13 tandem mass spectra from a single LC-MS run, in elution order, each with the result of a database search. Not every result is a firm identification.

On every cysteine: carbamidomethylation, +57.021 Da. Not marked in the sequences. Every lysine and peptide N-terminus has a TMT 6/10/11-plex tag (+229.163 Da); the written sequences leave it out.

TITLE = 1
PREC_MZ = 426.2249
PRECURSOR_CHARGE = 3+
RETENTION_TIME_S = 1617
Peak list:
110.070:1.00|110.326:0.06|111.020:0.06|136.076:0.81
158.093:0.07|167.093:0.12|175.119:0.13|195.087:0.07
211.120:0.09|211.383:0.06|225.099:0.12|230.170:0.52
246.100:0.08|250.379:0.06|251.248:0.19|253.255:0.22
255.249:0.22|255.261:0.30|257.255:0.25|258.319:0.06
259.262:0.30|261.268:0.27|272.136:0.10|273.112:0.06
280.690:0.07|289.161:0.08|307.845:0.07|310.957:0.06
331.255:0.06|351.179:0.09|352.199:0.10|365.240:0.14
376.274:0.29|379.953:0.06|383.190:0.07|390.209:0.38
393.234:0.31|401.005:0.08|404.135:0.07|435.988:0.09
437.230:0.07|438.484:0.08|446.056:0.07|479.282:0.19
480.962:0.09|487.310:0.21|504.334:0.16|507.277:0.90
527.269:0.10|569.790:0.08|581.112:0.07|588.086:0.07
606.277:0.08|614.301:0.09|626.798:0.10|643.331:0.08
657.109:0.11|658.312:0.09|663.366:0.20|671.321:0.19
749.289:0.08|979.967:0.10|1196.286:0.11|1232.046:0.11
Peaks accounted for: 175.119 is y1 +R; 289.161 is y2 +N; 390.209 is y3 +T; 527.269 is y4 +H; 614.301 is y5 +S; 671.321 is y6 +G; 393.234 is b1 +Y; 507.277 is b2 +N; 663.366 is b4 +VG; 158.093 is y1-17; 272.136 is y2-17; 365.240 is a1; 479.282 is a2; 225.099 is int SH; 110.070 is immonium H; 136.076 is immonium Y; 230.170 is intact tag
Call: YNVGSHTNR
ID confidence: very high
Elemental formula: C51[13C]4H86N17[15N]O17; Monoisotopic mass: 1275.6523 Da; Matched intensity: 50%; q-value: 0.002; Source protein: Uncharacterized protein (MGAL_10B007158, A0A8B6FAQ7); Position in protein: 370-378; Precursor neutral mass: 1275.653 Da

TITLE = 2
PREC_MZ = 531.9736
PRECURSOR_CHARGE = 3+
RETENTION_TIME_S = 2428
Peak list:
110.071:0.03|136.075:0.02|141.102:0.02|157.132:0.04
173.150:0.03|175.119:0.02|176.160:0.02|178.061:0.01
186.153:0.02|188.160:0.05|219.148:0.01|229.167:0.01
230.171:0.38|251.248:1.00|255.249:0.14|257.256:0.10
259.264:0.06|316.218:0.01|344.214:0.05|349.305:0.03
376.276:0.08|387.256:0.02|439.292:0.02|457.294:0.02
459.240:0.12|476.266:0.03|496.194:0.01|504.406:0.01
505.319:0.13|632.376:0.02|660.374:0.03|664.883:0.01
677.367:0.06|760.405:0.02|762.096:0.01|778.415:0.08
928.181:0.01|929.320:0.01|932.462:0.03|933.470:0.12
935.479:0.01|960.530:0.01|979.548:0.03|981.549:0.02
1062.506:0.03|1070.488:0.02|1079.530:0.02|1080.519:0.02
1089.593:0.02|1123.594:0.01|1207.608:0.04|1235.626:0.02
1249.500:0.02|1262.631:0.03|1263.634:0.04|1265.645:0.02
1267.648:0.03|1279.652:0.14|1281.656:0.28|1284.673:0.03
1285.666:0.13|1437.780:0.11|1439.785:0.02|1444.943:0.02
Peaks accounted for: 376.276 is y1 +K; 505.319 is y2 +E; 677.367 is y4 +GD; 778.415 is y5 +T; 344.214 is b1 +N; 459.240 is b2 +D; 1089.593 is b6; 760.405 is y5-18; 316.218 is a1; 230.171 is intact tag
Call: NDKTGDEK
ID confidence: high
Elemental formula: C59[13C]12H119N14[15N]3O23; Monoisotopic mass: 1592.8978 Da; Matched intensity: 24%; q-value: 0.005; Source protein: phosphoenolpyruvate carboxykinase (GTP) (MGAL_10B018446, A0A8B6CG53); Position in protein: 294-301; Precursor neutral mass: 1592.899 Da

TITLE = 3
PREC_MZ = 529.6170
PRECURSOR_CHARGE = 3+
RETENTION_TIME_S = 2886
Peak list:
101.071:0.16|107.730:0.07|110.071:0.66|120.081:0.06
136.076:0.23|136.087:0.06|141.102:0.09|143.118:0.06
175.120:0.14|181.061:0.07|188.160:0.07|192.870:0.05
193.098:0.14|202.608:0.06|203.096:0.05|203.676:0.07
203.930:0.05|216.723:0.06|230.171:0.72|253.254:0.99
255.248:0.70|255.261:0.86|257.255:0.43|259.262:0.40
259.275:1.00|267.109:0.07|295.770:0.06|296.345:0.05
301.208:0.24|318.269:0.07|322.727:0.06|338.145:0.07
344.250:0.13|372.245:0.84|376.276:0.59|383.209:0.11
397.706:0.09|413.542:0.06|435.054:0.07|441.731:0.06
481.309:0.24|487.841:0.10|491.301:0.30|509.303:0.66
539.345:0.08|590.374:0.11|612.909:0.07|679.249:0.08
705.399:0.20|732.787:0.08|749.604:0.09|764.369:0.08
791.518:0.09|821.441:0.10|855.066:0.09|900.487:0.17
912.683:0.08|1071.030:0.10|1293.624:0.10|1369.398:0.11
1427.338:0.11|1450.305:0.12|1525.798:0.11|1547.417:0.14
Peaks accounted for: 376.276 is y1 +K; 491.301 is y2 +D; 590.374 is y3 +V; 705.399 is y4 +D; 301.208 is b1 +A; 372.245 is b2 +A; 509.303 is b3 +H; 441.731 is b6^2 +QNM; 344.250 is a2; 481.309 is a3; 101.071 is immonium Q; 110.071 is immonium H; 230.171 is intact tag
Call: AAHQNMDVDK
ID confidence: high
Elemental formula: C61[13C]8H113N17[15N]2O21S; Monoisotopic mass: 1585.8288 Da; Matched intensity: 37%; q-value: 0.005; Source protein: Charged multivesicular body protein 4 (MGAL_10B035934, A0A8B6C563); Position in protein: 117-126; Precursor neutral mass: 1585.829 Da

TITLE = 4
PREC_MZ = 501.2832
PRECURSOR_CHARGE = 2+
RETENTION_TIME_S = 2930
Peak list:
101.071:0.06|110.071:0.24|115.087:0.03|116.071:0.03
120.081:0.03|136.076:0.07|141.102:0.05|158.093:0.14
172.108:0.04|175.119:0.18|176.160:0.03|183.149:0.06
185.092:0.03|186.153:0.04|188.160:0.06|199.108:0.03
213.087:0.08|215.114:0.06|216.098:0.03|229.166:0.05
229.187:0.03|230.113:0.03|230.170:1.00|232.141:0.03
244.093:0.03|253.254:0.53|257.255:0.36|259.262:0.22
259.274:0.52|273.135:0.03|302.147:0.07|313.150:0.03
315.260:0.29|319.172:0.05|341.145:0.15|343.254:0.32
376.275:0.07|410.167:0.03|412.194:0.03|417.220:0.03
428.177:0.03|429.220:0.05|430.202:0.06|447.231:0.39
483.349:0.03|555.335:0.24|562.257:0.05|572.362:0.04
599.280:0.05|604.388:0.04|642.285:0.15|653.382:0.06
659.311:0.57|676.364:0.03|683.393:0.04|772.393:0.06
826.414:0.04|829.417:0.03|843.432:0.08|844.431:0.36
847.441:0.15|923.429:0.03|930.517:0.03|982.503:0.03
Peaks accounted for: 175.119 is y1 +R; 232.141 is y2 +G; 319.172 is y3 +S; 447.231 is y4 +Q; 562.257 is y5 +D; 659.311 is y6 +P; 343.254 is b1 +I; 555.335 is b3 +PD; 683.393 is b4 +Q; 158.093 is y1-17; 215.114 is y2-17; 302.147 is y3-17; 429.220 is y4-18; 430.202 is y4-17; 642.285 is y6-17; 315.260 is a1; 341.145 is int PDQ; 428.177 is int PDQS; 101.071 is immonium Q; 230.170 is intact tag
Call: IPDQSGR
ID confidence: high
Elemental formula: C39[13C]4H73N12[15N]O14; Monoisotopic mass: 1000.5504 Da; Matched intensity: 50%; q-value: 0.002; Source protein: Lipopolysaccharide-binding protein (MGAL_10B017390, A0A8B6E9N0); Position in protein: 91-97; Precursor neutral mass: 1000.552 Da

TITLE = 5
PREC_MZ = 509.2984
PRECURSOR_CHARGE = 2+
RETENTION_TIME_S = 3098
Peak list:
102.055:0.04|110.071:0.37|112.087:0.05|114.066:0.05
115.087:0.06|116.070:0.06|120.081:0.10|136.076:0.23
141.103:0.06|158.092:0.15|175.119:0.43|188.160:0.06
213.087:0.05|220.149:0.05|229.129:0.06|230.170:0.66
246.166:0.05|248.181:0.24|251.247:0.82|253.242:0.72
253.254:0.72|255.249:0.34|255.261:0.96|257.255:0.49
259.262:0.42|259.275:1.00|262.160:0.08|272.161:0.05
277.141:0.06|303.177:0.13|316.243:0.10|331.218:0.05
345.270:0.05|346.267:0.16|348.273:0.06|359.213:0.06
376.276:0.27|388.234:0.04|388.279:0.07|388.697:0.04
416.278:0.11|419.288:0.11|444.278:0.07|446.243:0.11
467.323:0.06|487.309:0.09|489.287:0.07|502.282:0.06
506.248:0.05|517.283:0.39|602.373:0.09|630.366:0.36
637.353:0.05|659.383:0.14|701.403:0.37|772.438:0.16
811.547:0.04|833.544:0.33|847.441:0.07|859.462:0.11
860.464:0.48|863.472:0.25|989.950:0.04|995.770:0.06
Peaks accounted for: 175.119 is y1 +R; 388.234 is y4 +AAA; 659.383 is y7 +SAL; 359.213 is b1 +E; 446.243 is b2 +S; 517.283 is b3 +A; 630.366 is b4 +L; 701.403 is b5 +A; 772.438 is b6 +A; 158.092 is y1-17; 229.129 is y2-17; 331.218 is a1; 489.287 is a3; 602.373 is a4; 102.055 is immonium E; 112.087 is immonium R-17; 230.170 is intact tag
Call: ESALAAAR
ID confidence: high
Elemental formula: C40[13C]4H77N12[15N]O14; Monoisotopic mass: 1016.5817 Da; Matched intensity: 25%; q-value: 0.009; Source protein: eIF4G (A0A140D2S1); Position in protein: 1261-1268; Precursor neutral mass: 1016.582 Da

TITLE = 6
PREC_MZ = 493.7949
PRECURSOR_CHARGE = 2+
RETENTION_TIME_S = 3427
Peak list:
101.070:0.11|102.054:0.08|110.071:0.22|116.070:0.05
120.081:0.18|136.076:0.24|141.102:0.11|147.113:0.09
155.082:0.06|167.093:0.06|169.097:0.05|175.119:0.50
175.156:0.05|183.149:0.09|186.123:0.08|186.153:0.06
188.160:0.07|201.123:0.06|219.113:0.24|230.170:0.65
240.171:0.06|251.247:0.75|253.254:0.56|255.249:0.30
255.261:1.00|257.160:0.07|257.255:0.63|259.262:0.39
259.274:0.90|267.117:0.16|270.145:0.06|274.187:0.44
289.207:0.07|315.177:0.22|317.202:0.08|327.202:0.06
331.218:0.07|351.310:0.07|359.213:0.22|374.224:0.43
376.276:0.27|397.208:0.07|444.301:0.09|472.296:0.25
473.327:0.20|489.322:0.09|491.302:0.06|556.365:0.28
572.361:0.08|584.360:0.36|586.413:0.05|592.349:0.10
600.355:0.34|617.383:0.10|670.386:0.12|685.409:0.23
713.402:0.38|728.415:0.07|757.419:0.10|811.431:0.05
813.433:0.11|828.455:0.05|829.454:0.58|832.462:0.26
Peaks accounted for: 175.119 is y1 +R; 274.187 is y2 +V; 670.386 is y6; 317.202 is b1 +S; 374.224 is b2 +G; 584.360 is b4 +PI; 713.402 is b5 +E; 257.160 is y2-17; 289.207 is a1; 556.365 is a4; 685.409 is a5; 102.054 is immonium E; 230.170 is intact tag
Call: SGPIEVR
ID confidence: moderate
Precursor neutral mass: 985.575 Da

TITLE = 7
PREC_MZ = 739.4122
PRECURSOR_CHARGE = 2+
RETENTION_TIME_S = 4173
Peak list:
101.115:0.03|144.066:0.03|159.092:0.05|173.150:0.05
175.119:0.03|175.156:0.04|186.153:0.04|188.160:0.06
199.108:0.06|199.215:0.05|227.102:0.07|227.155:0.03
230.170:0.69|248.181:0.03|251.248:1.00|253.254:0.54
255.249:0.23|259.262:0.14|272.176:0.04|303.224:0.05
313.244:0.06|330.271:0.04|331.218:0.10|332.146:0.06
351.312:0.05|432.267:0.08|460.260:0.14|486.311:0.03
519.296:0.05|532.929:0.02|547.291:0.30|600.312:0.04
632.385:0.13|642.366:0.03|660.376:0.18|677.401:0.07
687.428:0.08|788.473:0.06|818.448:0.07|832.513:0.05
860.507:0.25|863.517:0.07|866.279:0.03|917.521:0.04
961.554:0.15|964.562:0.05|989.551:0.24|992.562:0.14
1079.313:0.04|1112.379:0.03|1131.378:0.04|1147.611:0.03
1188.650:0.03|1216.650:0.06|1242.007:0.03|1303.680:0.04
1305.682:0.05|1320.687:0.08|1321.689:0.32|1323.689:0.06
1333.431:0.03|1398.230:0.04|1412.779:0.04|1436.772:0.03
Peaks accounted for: 332.146 is y3 +PES; 818.448 is y5 +KE; 1147.611 is y8 +ESI; 331.218 is b1 +T; 460.260 is b2 +E; 547.291 is b3 +S; 660.376 is b4 +I; 642.366 is b4-18; 303.224 is a1; 432.267 is a2; 519.296 is a3; 632.385 is a4; 230.170 is intact tag
Call: TESIKEPES
ID confidence: very low
Precursor neutral mass: 1476.810 Da

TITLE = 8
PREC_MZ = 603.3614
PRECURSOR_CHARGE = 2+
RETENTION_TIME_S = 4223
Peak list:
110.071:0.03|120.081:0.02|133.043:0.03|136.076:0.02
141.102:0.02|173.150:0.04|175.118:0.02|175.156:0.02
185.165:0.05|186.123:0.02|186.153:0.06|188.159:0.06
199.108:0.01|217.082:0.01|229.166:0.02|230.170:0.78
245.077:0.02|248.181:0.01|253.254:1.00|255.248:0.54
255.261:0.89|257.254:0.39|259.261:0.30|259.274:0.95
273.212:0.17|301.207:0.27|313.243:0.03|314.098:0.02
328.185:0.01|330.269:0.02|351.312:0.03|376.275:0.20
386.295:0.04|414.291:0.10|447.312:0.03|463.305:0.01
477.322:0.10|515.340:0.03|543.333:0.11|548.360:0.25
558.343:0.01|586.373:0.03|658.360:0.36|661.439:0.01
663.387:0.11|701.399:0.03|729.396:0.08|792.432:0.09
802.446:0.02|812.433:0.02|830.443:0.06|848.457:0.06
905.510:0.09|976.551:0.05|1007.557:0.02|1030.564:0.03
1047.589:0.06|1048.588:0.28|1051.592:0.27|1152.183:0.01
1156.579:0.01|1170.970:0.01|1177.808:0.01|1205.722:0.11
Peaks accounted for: 376.275 is y1 +K; 477.322 is y2 +T; 548.360 is y3 +A; 663.387 is y4 +D; 792.432 is y5 +E; 905.510 is y6 +L; 301.207 is b1 +A; 414.291 is b2 +L; 543.333 is b3 +E; 658.360 is b4 +D; 729.396 is b5 +A; 830.443 is b6 +T; 812.433 is b6-18; 273.212 is a1; 386.295 is a2; 515.340 is a3; 701.399 is a5; 802.446 is a6; 230.170 is intact tag
Call: ALEDATK
ID confidence: high
Elemental formula: C47[13C]8H94N10[15N]2O17; Monoisotopic mass: 1204.7069 Da; Matched intensity: 34%; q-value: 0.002; Source protein: DUF547 domain-containing protein (MGAL_10B021965, A0A8B6DNY9); Position in protein: 176-182; Precursor neutral mass: 1204.708 Da

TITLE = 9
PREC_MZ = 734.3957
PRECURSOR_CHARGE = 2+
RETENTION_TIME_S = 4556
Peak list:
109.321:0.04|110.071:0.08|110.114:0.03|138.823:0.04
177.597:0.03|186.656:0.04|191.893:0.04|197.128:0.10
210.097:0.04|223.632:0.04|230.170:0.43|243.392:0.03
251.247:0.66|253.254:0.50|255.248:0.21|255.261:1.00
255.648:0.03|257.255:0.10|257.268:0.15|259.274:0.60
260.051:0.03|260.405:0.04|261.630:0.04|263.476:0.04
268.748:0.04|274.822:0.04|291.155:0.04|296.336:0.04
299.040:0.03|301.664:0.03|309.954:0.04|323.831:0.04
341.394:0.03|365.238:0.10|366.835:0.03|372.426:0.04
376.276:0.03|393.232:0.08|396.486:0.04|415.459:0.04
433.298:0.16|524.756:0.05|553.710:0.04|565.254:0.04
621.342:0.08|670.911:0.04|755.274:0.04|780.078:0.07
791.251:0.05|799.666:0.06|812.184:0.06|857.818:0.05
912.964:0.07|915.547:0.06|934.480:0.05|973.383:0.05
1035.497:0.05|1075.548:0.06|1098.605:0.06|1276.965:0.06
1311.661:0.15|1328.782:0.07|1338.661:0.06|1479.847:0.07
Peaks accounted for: 376.276 is y1 +K; 433.298 is y2 +G; 1075.548 is y8; 393.232 is b1 +Y; 621.342 is b3 +LD; 1035.497 is b7; 365.238 is a1; 230.170 is intact tag
Call: YLDQNGDGK
ID confidence: very low
Precursor neutral mass: 1466.777 Da

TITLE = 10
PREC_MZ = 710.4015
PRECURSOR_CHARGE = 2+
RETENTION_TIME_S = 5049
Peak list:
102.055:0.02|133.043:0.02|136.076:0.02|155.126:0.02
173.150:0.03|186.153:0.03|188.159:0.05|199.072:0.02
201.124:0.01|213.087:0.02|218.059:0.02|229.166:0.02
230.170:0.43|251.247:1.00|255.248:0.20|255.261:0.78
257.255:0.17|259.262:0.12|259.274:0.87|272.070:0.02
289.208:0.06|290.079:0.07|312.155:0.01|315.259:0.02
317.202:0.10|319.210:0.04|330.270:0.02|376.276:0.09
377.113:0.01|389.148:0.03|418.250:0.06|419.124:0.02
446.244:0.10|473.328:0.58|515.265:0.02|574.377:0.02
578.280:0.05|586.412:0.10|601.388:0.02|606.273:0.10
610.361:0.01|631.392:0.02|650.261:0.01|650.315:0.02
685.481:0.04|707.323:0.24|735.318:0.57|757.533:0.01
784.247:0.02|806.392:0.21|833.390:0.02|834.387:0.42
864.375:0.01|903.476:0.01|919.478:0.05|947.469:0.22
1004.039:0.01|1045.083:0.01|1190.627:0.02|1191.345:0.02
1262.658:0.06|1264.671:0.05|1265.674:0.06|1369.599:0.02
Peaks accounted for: 376.276 is y1 +K; 473.328 is y2 +P; 586.412 is y3 +L; 685.481 is y4 +V; 317.202 is b1 +S; 446.244 is b2 +E; 606.273 is b3 +C; 735.318 is b4 +E; 834.387 is b5 +V; 947.469 is b6 +L; 289.208 is a1; 418.250 is a2; 578.280 is a3; 707.323 is a4; 806.392 is a5; 919.478 is a6; 389.148 is int CEV; 419.124 is int ECE; 102.055 is immonium E; 133.043 is immonium C(cam); 230.170 is intact tag
Call: SECEVLPK
ID confidence: very high
Elemental formula: C56[13C]8H108N12[15N]2O19S; Monoisotopic mass: 1418.7845 Da; Matched intensity: 47%; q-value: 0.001; Source protein: P-type domain-containing protein (MGAL_10B015220, A0A8B6D9K2); Position in protein: 66-73; Precursor neutral mass: 1418.788 Da

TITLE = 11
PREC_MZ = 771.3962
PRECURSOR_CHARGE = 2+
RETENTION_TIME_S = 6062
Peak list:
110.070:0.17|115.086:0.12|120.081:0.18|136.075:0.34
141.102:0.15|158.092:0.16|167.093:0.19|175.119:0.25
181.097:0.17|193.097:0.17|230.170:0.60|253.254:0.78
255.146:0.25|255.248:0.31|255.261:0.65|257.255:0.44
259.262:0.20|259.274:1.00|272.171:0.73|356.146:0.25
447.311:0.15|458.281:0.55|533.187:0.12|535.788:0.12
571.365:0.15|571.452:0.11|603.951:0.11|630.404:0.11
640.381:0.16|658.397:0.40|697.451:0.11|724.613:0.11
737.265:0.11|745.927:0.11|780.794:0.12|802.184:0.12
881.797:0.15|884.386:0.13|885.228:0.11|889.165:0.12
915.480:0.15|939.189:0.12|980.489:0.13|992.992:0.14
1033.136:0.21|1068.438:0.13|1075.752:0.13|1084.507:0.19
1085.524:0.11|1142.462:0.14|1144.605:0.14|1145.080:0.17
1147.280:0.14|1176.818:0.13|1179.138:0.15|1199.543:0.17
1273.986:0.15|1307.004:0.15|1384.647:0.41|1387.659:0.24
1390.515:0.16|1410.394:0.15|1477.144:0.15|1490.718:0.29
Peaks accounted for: 175.119 is y1 +R; 272.171 is y2 +P; 884.386 is y7; 1084.507 is y9 +IS; 1199.543 is y10 +D; 458.281 is b2 +LD; 571.365 is b3 +I; 658.397 is b4 +S; 915.480 is b6 +PC; 158.092 is y1-17; 255.146 is y2-17; 640.381 is b4-18; 630.404 is a4; 356.146 is int PEE; 230.170 is intact tag
Call: LDISPCPEEPR
ID confidence: high
Elemental formula: C63[13C]4H109N16[15N]O22S; Monoisotopic mass: 1540.7758 Da; Matched intensity: 30%; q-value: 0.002; Source protein: C2 DOCK-type domain-containing protein (MGAL_10B033853, A0A8B6F9K7); Position in protein: 36-46; Precursor neutral mass: 1540.778 Da

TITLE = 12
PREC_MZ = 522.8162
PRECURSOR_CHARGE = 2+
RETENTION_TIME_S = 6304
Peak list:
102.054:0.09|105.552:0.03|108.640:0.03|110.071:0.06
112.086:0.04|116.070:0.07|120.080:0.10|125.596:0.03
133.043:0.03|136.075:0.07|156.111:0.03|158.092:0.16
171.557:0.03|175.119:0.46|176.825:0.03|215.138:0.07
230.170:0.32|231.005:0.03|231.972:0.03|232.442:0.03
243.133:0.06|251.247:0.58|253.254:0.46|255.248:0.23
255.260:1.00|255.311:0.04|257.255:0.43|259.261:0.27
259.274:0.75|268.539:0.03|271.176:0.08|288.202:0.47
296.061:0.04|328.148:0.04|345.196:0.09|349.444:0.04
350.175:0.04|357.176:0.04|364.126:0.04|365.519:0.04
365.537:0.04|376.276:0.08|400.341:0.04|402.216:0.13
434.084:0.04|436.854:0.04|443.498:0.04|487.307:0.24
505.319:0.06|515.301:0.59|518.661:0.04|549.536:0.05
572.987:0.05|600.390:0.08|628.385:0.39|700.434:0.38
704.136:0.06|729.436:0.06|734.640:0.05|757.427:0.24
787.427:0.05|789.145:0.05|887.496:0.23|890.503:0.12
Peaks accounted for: 175.119 is y1 +R; 288.202 is y2 +I; 700.434 is y6; 345.196 is b1 +D; 402.216 is b2 +G; 515.301 is b3 +L; 628.385 is b4 +L; 757.427 is b5 +E; 158.092 is y1-17; 271.176 is y2-17; 487.307 is a3; 600.390 is a4; 729.436 is a5; 102.054 is immonium E; 112.086 is immonium R-17; 230.170 is intact tag
Call: DGLLEIR
ID confidence: moderate
Precursor neutral mass: 1043.618 Da

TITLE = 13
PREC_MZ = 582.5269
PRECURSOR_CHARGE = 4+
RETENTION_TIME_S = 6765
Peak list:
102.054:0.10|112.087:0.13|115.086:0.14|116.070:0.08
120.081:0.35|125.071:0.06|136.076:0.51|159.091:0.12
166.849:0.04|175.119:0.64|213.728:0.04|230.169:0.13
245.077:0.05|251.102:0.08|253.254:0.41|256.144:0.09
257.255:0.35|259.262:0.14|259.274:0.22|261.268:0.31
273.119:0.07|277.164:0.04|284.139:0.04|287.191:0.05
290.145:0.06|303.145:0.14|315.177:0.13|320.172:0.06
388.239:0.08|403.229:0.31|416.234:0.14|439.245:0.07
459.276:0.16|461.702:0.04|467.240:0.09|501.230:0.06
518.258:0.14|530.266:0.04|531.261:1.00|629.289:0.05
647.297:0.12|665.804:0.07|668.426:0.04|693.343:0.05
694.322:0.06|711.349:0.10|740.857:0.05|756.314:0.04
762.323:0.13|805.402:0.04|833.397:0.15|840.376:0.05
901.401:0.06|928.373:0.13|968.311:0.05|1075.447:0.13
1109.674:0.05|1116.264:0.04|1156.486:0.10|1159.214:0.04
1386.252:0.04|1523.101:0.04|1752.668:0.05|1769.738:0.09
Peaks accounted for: 175.119 is y1 +R; 290.145 is y2 +D; 403.229 is y3 +L; 518.258 is y4 +D; 647.297 is y5 +E; 762.323 is y6 +D; 665.804 is y10^2; 287.191 is b1 +G; 416.234 is b2 +E; 531.261 is b3 +D; 694.322 is b4 +Y; 273.119 is y2-17; 501.230 is y4-17; 629.289 is y5-18; 901.401 is y7-17; 833.397 is b5-17; 388.239 is a2; 245.077 is int ED; 256.144 is int PW-28; 284.139 is int PW; 320.172 is int YR; 467.240 is int YRF; 102.054 is immonium E; 112.087 is immonium R-17; 120.081 is immonium F; 136.076 is immonium Y; 159.091 is immonium W; 230.169 is intact tag
Call: GEDYRFPWERDEDLDR
ID confidence: very high
Elemental formula: C99[13C]4H148N27[15N]O34; Monoisotopic mass: 2326.0817 Da; Matched intensity: 57%; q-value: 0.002; Source protein: Transglutaminase 1 (MGAL_10B021275, A0A8B6FEN0); Position in protein: 15-30; Precursor neutral mass: 2326.078 Da

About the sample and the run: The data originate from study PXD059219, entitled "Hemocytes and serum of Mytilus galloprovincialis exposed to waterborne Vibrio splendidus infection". Derived from Mytilus galloprovincialis. Hemolymph pools centrifuged into hemocytes and serum; urea/thiourea/CHAPS lysis, acetone precipitation, TCEP/IAA, trypsin digestion; TMT-10plex labelling (5 control, 5 infected), high-pH reversed-phase fractionation into 8 fractions; nanoLC-MS/MS on LTQ-Orbitrap Elite. Experimental condition: run type: fraction series; material: hemocytes; tmt mix: 5 control and 5 Vibrio splendidus infected pools; fraction: high pH fraction 3. Protease for the digest: trypsin. What were the spectra measured on? LTQ Orbitrap Elite.